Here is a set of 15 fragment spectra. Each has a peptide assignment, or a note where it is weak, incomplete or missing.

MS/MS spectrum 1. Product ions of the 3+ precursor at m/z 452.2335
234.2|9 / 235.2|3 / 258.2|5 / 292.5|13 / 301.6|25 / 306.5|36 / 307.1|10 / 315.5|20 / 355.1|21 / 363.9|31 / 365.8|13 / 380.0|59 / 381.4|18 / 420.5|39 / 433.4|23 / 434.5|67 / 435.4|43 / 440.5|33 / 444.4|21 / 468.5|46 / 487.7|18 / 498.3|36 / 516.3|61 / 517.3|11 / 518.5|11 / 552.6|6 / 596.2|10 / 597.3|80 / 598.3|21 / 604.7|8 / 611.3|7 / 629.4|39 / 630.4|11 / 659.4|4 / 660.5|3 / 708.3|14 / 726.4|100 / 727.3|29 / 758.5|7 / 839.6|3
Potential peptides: {"KSAAASIEESFSK": 0.99}
Protein match: Slr1512 protein (slr1512, P73953)
Peak labels: y2 (234.2) | y5 (597.3) | y6 (726.4) | y6++ (363.9) | y7 (839.6) | y7++ (420.5) | b6 (516.3) | b7 (629.4) | b7++ (315.5) | b8 (758.5) | b8++ (380.0) | b9++ (444.4) | b10++ (487.7) | y6-H2O (708.3) | b12++ or y12-H2O++ (604.7) | b6 isotope (517.3) | y5 isotope (598.3) | b7 isotope (630.4) | y6 isotope (727.3)

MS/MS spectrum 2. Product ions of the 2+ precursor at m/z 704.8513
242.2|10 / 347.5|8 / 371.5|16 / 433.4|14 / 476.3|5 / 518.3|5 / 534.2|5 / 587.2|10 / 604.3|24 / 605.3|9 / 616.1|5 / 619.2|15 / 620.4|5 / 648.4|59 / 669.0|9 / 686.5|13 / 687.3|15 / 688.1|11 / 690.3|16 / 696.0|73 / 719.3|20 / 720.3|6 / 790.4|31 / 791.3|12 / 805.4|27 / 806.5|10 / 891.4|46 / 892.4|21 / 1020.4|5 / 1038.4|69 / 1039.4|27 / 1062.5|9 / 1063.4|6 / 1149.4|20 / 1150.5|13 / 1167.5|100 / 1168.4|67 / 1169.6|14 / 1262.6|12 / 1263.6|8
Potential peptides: {"IKEFTADQEAEK": 0.99}
Protein match: ABC transporter (sll0759, Q55619)
Peak labels: y4 (476.3) | y5 (604.3) | y6 (719.3) | y7 (790.4) | y8 (891.4) | y9 (1038.4) | y10 (1167.5) | y11++ (648.4) | b2 (242.2) | b4 (518.3) | b5 (619.2) | b6 (690.3) | b7 (805.4) | b9 (1062.5) | b11 (1262.6) | y5-NH3 (587.2) | y9-H2O (1020.4) | y10-H2O (1149.4) | p-H2O++ (696.0) | y5 isotope (605.3) | b5 isotope (620.4) | y6 isotope (720.3) | y7 isotope (791.3) | b7 isotope (806.5) | y8 isotope (892.4) | y9 isotope (1039.4) | b9 isotope (1063.4) | y10 isotope (1168.4) | b11 isotope (1263.6)

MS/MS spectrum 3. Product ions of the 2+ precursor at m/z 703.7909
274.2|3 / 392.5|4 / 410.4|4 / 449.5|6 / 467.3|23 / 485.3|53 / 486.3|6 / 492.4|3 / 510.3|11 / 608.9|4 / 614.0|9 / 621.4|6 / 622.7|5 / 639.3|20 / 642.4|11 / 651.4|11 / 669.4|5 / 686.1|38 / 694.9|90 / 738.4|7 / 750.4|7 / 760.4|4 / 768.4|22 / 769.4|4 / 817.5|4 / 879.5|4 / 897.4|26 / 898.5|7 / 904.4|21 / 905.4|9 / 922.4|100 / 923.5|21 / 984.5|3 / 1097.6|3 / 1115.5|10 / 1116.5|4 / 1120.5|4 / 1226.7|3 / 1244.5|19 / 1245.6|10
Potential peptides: {"GDGGPTPSVESMEGS": 0.99}
Protein match: Nitrate transport protein NrtD (nrtD, P73449)
Peak labels: y5 (510.3) | y6 (639.3) | y7 (738.4) | y9 (922.4) | y11 (1120.5) | b6 (485.3) | b8 (669.4) | b9 (768.4) | b10 (897.4) | b11 (984.5) | b12 (1115.5) | b13 (1244.5) | y3-H2O (274.2) | y5-H2O (492.4) | y6-H2O (621.4) | y9-H2O (904.4) | b6-H2O (467.3) | b9-H2O (750.4) | b10-H2O (879.5) | b12-H2O (1097.6) | b13-H2O (1226.7) | p-H2O++ (694.9) | b6 isotope (486.3) | b9 isotope (769.4) | b10 isotope (898.5) | y9-H2O isotope (905.4) | y9 isotope (923.5) | b12 isotope (1116.5) | b13 isotope (1245.6)

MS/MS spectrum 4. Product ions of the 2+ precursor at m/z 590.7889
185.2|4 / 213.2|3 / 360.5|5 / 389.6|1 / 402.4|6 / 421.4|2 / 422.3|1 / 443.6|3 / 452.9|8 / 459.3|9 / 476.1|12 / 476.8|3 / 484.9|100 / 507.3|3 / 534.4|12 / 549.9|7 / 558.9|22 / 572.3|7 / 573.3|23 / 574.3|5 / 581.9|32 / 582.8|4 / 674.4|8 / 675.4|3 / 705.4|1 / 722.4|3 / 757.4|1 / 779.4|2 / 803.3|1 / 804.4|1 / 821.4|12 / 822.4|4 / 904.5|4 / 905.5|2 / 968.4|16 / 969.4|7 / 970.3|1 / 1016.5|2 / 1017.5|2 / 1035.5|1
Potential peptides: {"LVM[Oxidation]M[Oxidation]TNGPSAK": 0.99}
Protein match: Nitrate transport protein NrtD (nrtD, P73449)
Peak labels: y5 (459.3) | y6 (573.3) | y7 (674.4) | y8 (821.4) | y9 (968.4) | y9++ (484.9) | y10++ (534.4) | b2 (213.2) | b4 (507.3) | b6 (722.4) | b7 (779.4) | b10-H2O (1016.5) | b10-NH3 (1017.5) | a2 (185.2) | p-H2O++ (581.9) | y6 isotope (574.3) | y7 isotope (675.4) | y8 isotope (822.4) | y9 isotope (969.4)

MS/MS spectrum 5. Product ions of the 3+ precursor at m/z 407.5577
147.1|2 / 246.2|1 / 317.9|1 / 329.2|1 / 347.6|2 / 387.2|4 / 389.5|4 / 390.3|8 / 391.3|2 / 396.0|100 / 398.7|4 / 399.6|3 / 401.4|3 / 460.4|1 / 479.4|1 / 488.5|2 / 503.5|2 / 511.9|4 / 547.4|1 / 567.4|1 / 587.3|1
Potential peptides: not identified

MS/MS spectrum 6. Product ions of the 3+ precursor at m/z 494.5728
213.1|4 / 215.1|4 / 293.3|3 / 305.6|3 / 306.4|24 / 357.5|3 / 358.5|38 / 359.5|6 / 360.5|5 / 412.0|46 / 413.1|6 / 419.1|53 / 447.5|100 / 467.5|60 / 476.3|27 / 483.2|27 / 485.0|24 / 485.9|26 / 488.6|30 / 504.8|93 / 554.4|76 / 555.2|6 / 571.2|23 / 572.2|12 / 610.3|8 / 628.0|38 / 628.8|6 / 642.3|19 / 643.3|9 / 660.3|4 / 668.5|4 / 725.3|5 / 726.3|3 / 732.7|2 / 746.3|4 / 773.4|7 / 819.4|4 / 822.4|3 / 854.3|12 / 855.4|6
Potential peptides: {"QVM[Oxidation]VDAPDYSGRK": 0.99}
Protein match: ATP-dependent zinc metalloprotease FtsH 2 (ftsH2, Q55700)
Peak labels: y5 (610.3) | y5++ (305.6) | y6 (725.3) | y7 (822.4) | y7++ (412.0) | y9++ (504.8) | y10++ (554.4) | y11++ (628.0) | y11+++ (419.1) | b6 (660.3) | b5-H2O (571.2) | b6-H2O (642.3) | b8-H2O (854.3) | y8++ or y4 (447.5) | p-H2O+++ (488.6) | b6-H2O isotope (643.3) | y6 isotope (726.3)

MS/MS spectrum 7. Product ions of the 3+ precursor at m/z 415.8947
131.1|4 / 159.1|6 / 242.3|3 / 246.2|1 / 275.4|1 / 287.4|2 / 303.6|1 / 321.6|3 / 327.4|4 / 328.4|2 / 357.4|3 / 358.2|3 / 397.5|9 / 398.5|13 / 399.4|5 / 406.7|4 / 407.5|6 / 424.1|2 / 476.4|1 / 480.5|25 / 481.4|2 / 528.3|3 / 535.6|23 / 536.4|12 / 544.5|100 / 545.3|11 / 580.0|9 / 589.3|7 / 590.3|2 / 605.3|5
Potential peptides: {"SAQILAEEEKK": 0.98}
Protein match: ATP synthase subunit b (atpF, P27181)
Peak labels: y8++ (480.5) | y9++ (544.5) | y10++ (580.0) | b2 (159.1) | a2 (131.1) | y9-H2O++ or y9-NH3++ (535.6)

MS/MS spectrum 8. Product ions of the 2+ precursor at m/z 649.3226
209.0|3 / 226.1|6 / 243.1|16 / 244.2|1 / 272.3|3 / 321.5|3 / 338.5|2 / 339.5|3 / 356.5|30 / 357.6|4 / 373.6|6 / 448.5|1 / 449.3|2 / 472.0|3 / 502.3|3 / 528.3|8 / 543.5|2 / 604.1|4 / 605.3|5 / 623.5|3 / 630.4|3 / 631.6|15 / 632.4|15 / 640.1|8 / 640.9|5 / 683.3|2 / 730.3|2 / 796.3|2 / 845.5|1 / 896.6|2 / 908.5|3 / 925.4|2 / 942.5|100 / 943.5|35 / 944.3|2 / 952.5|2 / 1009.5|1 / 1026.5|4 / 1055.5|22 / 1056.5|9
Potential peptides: {"NQLPDDLETPR": 0.99}
Protein match: Cation or drug efflux system protein (sll0142, P74461)
Peak labels: y2 (272.3) | y4 (502.3) | y8 (942.5) | y9 (1055.5) | y9++ (528.3) | b2 (243.1) | b6 (683.3) | b7 (796.3) | b9 (1026.5) | b2-NH3 (226.1) | b8-NH3 (908.5) | b9-NH3 (1009.5) | p-H2O++ (640.1) | y8 isotope (943.5) | y9 isotope (1056.5)

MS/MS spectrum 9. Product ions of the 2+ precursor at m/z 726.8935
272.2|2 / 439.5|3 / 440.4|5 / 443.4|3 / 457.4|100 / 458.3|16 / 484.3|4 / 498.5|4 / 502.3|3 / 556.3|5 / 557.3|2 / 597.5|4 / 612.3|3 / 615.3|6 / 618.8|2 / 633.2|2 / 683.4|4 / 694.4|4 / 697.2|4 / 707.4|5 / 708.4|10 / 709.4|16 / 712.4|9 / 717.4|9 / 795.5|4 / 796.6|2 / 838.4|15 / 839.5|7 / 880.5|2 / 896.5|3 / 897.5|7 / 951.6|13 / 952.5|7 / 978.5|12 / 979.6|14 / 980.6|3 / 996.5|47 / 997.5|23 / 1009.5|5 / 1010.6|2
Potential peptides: {"TDVSVLNPAVPANR": 0.90}
Protein match: High-affinity Na(+)/H(+) antiporter NhaS3 (nhaS3, Q55190)
Peak labels: y4 (457.4) | y5 (556.3) | y8 (838.4) | y9 (951.6) | y12++ (618.8) | b5 (502.3) | b6 (615.3) | b9 (897.5) | b10 (996.5) | y2-NH3 (272.2) | y7-NH3 (707.4) | b5-H2O (484.3) | b6-H2O (597.5) | b7-NH3 (712.4) | b9-NH3 (880.5) | b10-H2O (978.5) | b10-NH3 (979.6) | y4 isotope (458.3) | y5 isotope (557.3) | y8 isotope (839.5) | y9 isotope (952.5) | b10-NH3 isotope (980.6) | b10 isotope (997.5)

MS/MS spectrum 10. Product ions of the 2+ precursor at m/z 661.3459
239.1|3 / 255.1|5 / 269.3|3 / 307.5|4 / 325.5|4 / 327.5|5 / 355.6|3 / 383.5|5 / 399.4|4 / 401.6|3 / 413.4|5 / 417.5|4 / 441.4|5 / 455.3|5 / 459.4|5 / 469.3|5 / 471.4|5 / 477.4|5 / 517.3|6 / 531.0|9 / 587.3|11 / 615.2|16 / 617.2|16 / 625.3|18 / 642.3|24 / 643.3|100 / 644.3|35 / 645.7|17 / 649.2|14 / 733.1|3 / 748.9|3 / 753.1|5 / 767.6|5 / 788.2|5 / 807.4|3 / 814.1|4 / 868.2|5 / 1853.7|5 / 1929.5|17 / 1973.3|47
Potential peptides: unknown

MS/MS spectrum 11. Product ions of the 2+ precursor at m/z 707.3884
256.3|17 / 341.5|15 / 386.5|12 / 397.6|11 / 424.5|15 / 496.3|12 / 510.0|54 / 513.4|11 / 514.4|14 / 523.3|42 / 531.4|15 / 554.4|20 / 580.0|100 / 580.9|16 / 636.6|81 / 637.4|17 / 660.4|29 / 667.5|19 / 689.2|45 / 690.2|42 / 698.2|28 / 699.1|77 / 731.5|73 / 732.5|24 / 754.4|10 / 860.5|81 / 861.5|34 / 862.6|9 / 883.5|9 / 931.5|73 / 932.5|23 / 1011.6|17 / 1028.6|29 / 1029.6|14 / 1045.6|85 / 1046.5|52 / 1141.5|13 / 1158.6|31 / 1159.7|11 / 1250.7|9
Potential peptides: {"AAILNAEAEQQKK": 0.99}
Protein match: Uncharacterized protein slr1128 (slr1128, P72655)
Peak labels: y4 (531.4) | y5 (660.4) | y6 (731.5) | y7 (860.5) | y8 (931.5) | y9 (1045.6) | y9++ (523.3) | y10 (1158.6) | y10++ (580.0) | y11++ (636.6) | b3 (256.3) | b6 (554.4) | b8 (754.4) | b9 (883.5) | b10 (1011.6) | y4-H2O (513.4) | y9-NH3 (1028.6) | y10-NH3 (1141.5) | b12-NH3 (1250.7) | a4 (341.5) | y4-NH3 or y9-H2O++ (514.4) | p-H2O++ (698.2) | y6 isotope (732.5) | y7 isotope (861.5) | y8 isotope (932.5) | y9-NH3 isotope (1029.6) | y9 isotope (1046.5) | y10 isotope (1159.7)

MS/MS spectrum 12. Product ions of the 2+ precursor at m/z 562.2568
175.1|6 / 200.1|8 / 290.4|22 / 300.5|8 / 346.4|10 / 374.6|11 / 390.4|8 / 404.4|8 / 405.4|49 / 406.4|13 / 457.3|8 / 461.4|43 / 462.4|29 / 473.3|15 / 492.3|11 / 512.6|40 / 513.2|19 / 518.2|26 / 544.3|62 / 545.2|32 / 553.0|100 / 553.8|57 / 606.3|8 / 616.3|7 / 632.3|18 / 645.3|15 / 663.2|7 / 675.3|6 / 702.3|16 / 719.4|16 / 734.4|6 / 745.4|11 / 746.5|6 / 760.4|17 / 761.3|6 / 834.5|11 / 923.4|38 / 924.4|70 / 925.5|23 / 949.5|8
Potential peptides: {"DGEM[Oxidation]TIAQSR": 0.40, "something unlisted": 0.60}
Peak labels: y1 (175.1) | y3 (390.4) | y4 (461.4) | y6 (675.3) | b6 (663.2) | b7 (734.4) | b9 (949.5) | b6-H2O (645.3) | p-H2O++ (553.0)

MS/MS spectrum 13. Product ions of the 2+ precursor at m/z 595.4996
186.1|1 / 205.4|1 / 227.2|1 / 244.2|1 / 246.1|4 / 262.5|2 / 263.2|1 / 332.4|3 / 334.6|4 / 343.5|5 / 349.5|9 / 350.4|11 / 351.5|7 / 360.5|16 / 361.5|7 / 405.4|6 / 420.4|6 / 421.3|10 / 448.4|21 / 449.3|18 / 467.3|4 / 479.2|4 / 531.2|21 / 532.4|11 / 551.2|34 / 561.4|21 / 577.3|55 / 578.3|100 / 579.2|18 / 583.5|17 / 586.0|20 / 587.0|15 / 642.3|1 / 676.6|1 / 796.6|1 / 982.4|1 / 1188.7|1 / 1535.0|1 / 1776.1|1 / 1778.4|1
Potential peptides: unassigned

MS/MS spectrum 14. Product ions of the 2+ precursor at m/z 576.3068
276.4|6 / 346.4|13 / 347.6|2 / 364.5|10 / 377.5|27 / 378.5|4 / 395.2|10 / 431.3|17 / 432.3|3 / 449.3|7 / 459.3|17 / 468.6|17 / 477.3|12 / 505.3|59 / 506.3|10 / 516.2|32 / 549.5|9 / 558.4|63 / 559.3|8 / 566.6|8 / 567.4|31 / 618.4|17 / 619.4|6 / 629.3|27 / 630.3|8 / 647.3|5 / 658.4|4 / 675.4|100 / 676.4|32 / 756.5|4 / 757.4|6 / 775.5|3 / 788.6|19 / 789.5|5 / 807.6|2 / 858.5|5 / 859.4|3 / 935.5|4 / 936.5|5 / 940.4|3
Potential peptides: {"ESFLGLQTTR": 0.99}
Protein match: Uncharacterized transporter sll0640 (sll0640, P72958)
Peak labels: y2 (276.4) | y3 (377.5) | y4 (505.3) | y5 (618.4) | y6 (675.4) | y7 (788.6) | y7++ (395.2) | y8 (935.5) | y8++ (468.6) | b3 (364.5) | b4 (477.3) | b6 (647.3) | b7 (775.5) | y6-NH3 (658.4) | b4-H2O (459.3) | b5-H2O (516.2) | b6-H2O (629.3) | b7-H2O (757.4) | b8-H2O (858.5) | a4 (449.3) | p-H2O++ (567.4) | y3 isotope (378.5) | y4 isotope (506.3) | b6-H2O isotope (630.3) | y6 isotope (676.4) | y7 isotope (789.5)

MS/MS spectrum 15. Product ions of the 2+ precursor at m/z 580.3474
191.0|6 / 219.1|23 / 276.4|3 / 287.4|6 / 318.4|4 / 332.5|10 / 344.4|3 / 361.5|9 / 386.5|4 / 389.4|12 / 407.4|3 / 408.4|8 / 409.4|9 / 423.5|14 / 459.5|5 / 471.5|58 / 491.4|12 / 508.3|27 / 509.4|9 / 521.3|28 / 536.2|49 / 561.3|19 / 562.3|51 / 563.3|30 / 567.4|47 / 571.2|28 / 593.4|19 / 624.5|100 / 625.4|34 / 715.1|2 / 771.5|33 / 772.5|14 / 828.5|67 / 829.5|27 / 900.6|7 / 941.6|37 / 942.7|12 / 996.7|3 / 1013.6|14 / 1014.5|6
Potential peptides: {"FALGFGPPLLK": 0.99}
Protein match: Putative zinc metalloprotease slr1821 (slr1821, P73714)
Peak labels: y5 (567.4) | y6 (624.5) | y7 (771.5) | y7++ (386.5) | y8 (828.5) | y9 (941.6) | y9++ (471.5) | b2 (219.1) | b4 (389.4) | b5 (536.2) | b6 (593.4) | b9 (900.6) | b10 (1013.6) | b10-NH3 (996.7) | a2 (191.0) | a5 (508.3) | p-H2O++ (571.2) | y6 isotope (625.4) | y7 isotope (772.5) | y8 isotope (829.5) | y9 isotope (942.7) | b10 isotope (1014.5)

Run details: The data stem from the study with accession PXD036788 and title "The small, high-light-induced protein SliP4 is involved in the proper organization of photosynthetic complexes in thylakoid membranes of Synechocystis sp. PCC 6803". The sample derives from Synechocystis sp. PCC 6803. Anti-FLAG pull-down of SliP4:3xFLAG from solubilised membranes, clear-native/SDS-PAGE, Coomassie-stained bands/spots excised, in-gel trypsin digestion; LTQ Orbitrap Velos with CID ion-trap MS/MS. Digestion of the proteins employed trypsin. Note that the instrument was LTQ Orbitrap Velos. Fragment tolerance: 0.5 m/z.